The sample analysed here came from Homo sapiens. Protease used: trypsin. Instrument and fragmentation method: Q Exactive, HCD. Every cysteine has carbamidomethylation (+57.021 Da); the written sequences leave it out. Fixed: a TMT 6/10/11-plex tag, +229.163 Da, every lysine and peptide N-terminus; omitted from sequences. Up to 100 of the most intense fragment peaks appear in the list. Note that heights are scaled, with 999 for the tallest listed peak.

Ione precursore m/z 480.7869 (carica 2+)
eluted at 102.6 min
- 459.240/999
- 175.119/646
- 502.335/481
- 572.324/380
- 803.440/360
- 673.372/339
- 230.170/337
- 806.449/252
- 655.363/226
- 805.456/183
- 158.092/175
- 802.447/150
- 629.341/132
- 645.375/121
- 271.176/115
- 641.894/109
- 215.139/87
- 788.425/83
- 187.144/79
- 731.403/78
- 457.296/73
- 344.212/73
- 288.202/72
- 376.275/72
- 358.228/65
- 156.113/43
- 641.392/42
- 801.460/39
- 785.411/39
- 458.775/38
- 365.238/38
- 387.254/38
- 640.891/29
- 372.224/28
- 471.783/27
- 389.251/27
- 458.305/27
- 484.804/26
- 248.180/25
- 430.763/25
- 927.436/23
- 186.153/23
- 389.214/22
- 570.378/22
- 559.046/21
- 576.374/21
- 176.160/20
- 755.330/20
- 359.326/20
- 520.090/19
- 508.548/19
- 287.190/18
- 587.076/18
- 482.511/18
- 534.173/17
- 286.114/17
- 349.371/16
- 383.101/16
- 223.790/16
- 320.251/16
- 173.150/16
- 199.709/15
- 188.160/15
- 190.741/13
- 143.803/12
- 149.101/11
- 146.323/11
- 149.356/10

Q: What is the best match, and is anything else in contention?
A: GGDITLR (98%)

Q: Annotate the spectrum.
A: 158.09 (y1-17), 175.12 (y1), 187.14 (int IT-28), 215.14 (int IT), 230.17 (whole tag), 271.18 (y2-17), 287.19 (b1), 288.20 (y2), 344.21 (b2), 372.22 (y3-17), 389.25 (y3), 459.24 (b3), 471.78 (precursor-18^2), 502.34 (y4), 572.32 (b4), 645.38 (a5), 655.36 (b5-18), 673.37 (b5)

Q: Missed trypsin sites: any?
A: None.

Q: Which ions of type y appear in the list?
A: y1, y2, y3 and y4.

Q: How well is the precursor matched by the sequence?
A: The theoretical m/z is 480.7874, which gives an error of -1.1 ppm.

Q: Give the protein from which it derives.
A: Protein NDRG2 (NDRG2, Q9UN36), residues 248 to 254.